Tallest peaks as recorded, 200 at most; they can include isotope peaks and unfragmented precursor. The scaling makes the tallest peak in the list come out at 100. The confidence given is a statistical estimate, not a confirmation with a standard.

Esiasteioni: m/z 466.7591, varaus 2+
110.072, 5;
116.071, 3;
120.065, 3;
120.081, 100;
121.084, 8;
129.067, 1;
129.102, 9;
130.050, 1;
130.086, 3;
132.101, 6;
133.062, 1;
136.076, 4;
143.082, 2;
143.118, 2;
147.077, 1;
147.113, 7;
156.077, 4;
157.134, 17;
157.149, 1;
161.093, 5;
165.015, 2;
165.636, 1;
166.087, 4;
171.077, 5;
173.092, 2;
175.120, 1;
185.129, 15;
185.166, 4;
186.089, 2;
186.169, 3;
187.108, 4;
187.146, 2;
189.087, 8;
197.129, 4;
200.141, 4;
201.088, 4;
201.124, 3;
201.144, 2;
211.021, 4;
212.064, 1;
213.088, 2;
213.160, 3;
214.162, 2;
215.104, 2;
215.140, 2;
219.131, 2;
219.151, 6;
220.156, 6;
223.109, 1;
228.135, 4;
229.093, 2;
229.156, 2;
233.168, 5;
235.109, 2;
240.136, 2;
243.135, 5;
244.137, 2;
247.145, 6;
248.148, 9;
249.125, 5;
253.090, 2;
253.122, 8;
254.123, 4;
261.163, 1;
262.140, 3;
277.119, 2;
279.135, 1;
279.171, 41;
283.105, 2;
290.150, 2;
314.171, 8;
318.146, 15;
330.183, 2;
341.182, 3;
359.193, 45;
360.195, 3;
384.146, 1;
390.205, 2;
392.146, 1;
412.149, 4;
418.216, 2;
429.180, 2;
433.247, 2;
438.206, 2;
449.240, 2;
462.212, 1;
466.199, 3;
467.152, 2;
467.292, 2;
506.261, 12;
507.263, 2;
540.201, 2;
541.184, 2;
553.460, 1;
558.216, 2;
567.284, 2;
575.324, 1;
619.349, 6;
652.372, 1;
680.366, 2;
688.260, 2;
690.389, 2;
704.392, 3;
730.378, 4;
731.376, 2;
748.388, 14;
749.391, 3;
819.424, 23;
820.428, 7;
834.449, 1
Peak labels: 147.11 y1, 262.14 y2, 359.19 y3, 506.26 y4, 619.35 y5, 748.39 y6, 819.42 y7, 185.13 b2, 314.17 b3, 129.10 y1-H2O, 130.09 y1-NH3, 341.18 y3-H2O, 730.38 y6-H2O, 157.13 a2, 173.09 int AE-CO, 201.09 int AE, 213.09 int PD, 215.14 int EL-CO, 243.14 int EL, 390.21 int ELF, 120.08 imm F, 121.08 imm F 13C, 244.14 int EL 13C, 360.20 y3 13C, 507.26 y4 13C, 731.38 y6-H2O 13C, 749.39 y6 13C, 820.43 y7 13C
ID: IAELFPDK
Confidence: near certain
Alternatives: -
Elemental formula: C44H69N9O13 | Calculated monoisotopic mass: 931.5015 Da | Mass error: +2.3 ppm | Explained intensity: 54% | Bonds covered: 7 of 7 | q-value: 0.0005 | Species: Danio rerio | Observed mass: 931.504 Da | Peptide ends: one end was not made by the enzyme | Residues the ladder does not order: none

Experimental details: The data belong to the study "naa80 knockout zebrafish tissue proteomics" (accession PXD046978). Origin (species): Danio rerio. Proteins were digested with trypsin. Instrument and fragmentation method: Orbitrap Exploris 480, HCD.